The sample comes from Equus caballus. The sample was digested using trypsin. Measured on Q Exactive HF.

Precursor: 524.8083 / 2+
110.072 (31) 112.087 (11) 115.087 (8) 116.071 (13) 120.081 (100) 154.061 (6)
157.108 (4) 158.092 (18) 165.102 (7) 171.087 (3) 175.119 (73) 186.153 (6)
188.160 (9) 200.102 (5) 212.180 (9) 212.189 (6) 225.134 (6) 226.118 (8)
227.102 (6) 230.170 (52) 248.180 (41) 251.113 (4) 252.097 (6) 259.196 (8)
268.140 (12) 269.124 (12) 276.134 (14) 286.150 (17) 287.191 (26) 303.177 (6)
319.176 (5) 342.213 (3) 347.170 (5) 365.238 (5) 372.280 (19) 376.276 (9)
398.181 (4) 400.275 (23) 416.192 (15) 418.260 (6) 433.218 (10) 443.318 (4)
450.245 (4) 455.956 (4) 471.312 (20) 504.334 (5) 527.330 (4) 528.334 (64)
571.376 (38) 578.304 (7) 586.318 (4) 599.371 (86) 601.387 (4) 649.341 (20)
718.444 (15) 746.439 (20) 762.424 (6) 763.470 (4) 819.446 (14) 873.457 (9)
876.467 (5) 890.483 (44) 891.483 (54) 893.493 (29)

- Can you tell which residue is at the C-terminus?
  Arginine, R.

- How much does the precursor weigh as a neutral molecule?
  1047.602 Da, from (m/z − 1.00728) × 2.

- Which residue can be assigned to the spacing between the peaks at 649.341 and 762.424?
  Taking the difference yields 113.083, in agreement with leucine or isoleucine (L/I), residue mass 113.084.

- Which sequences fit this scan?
  [TMT6plex]-GIAGAFQR - confident

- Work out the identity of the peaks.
  120.08 → imm. F
599.37 → b5
175.12 → y1
528.33 → b4
230.17 → intact tag
571.38 → a5
287.19 → b1
400.28 → b2
746.44 → b6
471.31 → b3
649.34 → y6
372.28 → a2
158.09 → y1-NH3
286.15 → y2-NH3
718.44 → a6
276.13 → internal FQ
112.09 → imm. R-NH3
433.22 → y3-NH3
259.20 → a1
578.30 → y5
762.42 → y7
303.18 → y2
200.10 → internal AGA
347.17 → internal AFQ
157.11 → y1-H2O
443.32 → a3
450.25 → y3

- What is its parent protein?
  ATP synthase F(0) complex subunit f, mitochondrial (ATP5MF, F6TBB2), residues 54 to 61.

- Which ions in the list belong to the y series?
  y1, y2, y3, y5, y6 and y7.

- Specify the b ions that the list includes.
  b1, b2, b3, b4, b5 and b6.